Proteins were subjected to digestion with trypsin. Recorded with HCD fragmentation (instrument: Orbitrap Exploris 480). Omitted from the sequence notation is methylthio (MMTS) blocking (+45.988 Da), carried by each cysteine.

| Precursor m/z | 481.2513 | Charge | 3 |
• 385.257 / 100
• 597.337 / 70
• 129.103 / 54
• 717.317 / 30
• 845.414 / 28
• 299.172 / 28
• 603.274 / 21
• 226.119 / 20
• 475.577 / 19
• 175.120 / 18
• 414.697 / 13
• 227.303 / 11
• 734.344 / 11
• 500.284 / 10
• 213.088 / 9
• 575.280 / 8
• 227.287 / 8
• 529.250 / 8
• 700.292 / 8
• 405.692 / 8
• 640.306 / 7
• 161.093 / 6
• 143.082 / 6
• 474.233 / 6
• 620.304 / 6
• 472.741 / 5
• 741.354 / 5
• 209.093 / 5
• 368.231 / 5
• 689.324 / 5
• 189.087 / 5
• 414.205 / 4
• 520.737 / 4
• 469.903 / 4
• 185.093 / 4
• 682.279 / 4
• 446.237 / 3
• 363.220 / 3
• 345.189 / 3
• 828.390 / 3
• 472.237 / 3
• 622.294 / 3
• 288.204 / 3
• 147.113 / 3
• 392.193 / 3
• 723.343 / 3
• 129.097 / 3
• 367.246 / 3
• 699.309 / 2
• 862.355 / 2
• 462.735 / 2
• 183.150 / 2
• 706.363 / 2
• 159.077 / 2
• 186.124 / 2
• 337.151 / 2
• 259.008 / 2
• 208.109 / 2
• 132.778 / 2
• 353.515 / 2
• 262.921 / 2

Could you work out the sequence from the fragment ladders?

A neutral mass of 1440.732 Da follows from the precursor at m/z 481.2513 with charge 3+.

Here is the y series, read from the C-terminus and starting from water plus a proton (19.018):
y1 175.120: +156.102 = R
y2 288.204: +113.084 = L/I
y3 385.257: +97.053 = P
y4 500.284: +115.027 = D
y5 597.337: +97.053 = P
Gap between the last y ion and the whole peptide (MH+): 844.40 = a stretch of undetermined residues

We read the b series from the N-terminus, starting from a proton (1.007):
b2 189.087: +188.080 = maybe G + M, or S + T; order not shown
b3 345.189: +156.102 = R
b4 474.233: +129.044 = E
b5 603.274: +129.041 = E
b6 717.317: +114.043 = N
b7 845.414: +128.097 = K

These steps get as far as [188.080 Da]REENKPDPLR, leaving the gaps open. L is written for L/I.

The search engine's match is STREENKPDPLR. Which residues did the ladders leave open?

- ST: calculated 188.080, observed 188.080
Whole peptide: calculated 1440.732 Da, measured 1440.732.

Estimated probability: 99%
Fragment matches: 385.257 = y3, 597.337 = y5, 717.317 = b6, 845.414 = b7, 299.172 = y5²⁺, 603.274 = b5, 475.577 = prec-NH3³⁺, 175.120 = y1, 414.697 = b7-NH3²⁺, 500.284 = y4, 213.088 = internal PD, 575.280 = a5, 529.250 = b9²⁺, 700.292 = b6-NH3, 161.093 = a2, 474.233 = b4, 368.231 = y3-NH3, 689.324 = a6, 189.087 = b2, 414.205 = b7-H2O²⁺, 520.737 = b9-NH3²⁺, 185.093 = internal PD-CO, 446.237 = a4, 363.220 = y6²⁺, 345.189 = b3, 828.390 = b7-NH3, 288.204 = y2, 367.246 = y3-H2O, 699.309 = b6-H2O, 462.735 = b8-H2O²⁺